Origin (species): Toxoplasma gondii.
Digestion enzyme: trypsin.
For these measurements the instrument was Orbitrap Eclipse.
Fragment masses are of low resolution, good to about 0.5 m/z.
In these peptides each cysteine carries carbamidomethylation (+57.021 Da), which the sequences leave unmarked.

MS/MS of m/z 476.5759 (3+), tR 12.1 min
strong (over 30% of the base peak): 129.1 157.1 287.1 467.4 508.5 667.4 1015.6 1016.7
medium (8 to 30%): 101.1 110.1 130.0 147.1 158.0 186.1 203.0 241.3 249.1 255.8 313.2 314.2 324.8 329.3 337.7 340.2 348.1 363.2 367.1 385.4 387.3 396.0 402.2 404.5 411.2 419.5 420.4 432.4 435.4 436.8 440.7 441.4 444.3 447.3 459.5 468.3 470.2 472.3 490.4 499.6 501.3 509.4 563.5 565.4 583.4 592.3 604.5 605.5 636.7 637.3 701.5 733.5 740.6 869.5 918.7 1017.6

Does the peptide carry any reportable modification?
No, none.

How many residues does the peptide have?
Peptide length = 14 residues.

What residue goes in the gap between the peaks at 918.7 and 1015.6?
Taking the difference yields 96.9, in agreement with proline (P), residue mass 97.1.

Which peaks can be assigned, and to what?
129.1 → a2 or y1-H2O
147.1 → y1
157.1 → b2
387.3 → y3-NH3
404.5 → y3
508.5 → y9²⁺
604.5 → y5
636.7 → y12²⁺
733.5 → y6
918.7 → y8
1015.6 → y9
1016.7 → y9 13C

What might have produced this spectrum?
VGAGQPGQEAEKEK, 99%

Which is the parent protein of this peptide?
SAG-related sequence SRS20A (SRS20A, S8FBM7), residues 136 to 149.

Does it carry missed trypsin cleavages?
Missed after K12; count 1.

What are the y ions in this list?
y1, y3, y5, y6, y8, y9 and y12.